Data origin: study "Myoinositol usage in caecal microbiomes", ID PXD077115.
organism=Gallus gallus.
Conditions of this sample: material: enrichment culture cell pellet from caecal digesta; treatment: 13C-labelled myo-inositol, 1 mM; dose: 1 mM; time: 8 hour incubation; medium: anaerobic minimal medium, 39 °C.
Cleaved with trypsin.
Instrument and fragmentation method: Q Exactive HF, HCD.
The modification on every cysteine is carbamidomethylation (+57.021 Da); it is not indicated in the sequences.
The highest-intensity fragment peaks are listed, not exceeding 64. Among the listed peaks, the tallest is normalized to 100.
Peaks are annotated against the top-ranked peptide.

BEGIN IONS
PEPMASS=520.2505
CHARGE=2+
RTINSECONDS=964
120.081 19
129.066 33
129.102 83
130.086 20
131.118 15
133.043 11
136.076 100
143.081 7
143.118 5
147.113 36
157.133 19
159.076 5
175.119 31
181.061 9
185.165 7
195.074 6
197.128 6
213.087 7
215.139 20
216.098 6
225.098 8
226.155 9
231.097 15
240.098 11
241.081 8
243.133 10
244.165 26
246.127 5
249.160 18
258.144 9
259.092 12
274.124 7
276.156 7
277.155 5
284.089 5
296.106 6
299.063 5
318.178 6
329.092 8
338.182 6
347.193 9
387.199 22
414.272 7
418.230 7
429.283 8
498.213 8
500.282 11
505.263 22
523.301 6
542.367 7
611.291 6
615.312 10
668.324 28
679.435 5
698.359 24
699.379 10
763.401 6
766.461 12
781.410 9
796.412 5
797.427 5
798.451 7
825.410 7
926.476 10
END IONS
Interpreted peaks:
m/z 147.113: y1 +K
m/z 276.156: y2 +E
m/z 347.193: y3 +A
m/z 418.230: y4 +A
m/z 505.263: y5 +S
m/z 668.324: y6 +Y
m/z 781.410: y7 +I
m/z 259.092: b2 +EE
m/z 129.102: y1-H2O
m/z 130.086: y1-NH3
m/z 258.144: y2-H2O
m/z 763.401: y7-H2O
m/z 241.081: b2-H2O
m/z 231.097: a2
m/z 136.076: Imm-Y
Possible peptides:
1) EEIYSAAEK, 99%
Mass error: -0.5 ppm
Bond coverage: 7 of 8
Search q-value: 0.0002
Precursor neutral mass: 1038.486 Da